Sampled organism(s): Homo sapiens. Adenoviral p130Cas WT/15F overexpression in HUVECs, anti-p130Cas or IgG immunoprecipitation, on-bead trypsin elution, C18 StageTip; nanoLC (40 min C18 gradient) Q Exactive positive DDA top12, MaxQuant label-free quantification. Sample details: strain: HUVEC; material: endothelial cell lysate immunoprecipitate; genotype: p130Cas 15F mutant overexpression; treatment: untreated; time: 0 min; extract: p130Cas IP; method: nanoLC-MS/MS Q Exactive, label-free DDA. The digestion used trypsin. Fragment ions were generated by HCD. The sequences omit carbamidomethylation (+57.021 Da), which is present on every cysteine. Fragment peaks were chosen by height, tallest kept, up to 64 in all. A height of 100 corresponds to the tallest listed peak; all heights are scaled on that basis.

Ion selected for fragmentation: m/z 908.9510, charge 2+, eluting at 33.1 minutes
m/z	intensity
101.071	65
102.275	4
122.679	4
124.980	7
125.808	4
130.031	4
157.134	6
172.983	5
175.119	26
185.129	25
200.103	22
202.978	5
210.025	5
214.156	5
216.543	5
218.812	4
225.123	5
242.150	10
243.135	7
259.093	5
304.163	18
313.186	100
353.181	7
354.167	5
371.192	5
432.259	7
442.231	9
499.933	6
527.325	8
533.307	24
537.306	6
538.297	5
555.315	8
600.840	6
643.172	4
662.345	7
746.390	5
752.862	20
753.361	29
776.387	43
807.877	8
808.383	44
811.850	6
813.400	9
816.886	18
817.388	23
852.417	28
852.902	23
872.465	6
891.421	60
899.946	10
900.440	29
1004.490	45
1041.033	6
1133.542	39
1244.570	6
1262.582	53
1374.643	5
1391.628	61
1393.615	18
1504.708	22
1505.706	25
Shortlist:
- IAQLEEQ(deam)LDNETKER	almost certain, 99%
PTMs: deamidation on Q7
Chemical formula: C75H125N21O31
Calculated mass: 1815.8850 Da
Intensity explained: 87%
Bonds covered: 14 of 14
Protein's organism: Homo sapiens
Residues whose order the peaks leave open: none
Peak annotations: [(101.07, "immonium Q"), (157.13, "a2"), (175.12, "y1"), (185.13, "b2"), (200.10, "int(AQ)"), (214.16, "int(QL-CO)"), (225.12, "int(LE-H2O)"), (242.15, "int(QL)"), (243.14, "int(LE)"), (259.09, "int(EE)"), (304.16, "y2"), (313.19, "b3"), (353.18, "int(QLE-H2O)"), (371.19, "int(QLE)"), (432.26, "y3"), (442.23, "int(AQLE)"), (533.31, "y4"), (537.31, "b5-H2O"), (538.30, "b5-NH3"), (555.32, "b5"), (662.35, "y5"), (752.86, "y12 2+"), (753.36, "y12 2+ isotope"), (776.39, "y6"), (807.88, "y13-H2O 2+"), (808.38, "y13-NH3 2+"), (813.40, "b7"), (816.89, "y13 2+"), (817.39, "y13 2+ isotope"), (852.42, "y14 2+"), (891.42, "y7"), (899.95, "prec-H2O 2+"), (900.44, "prec-NH3 2+"), (1004.49, "y8"), (1133.54, "y9"), (1244.57, "y10-H2O"), (1262.58, "y10"), (1391.63, "y11"), (1504.71, "y12"), (1505.71, "y12 isotope")]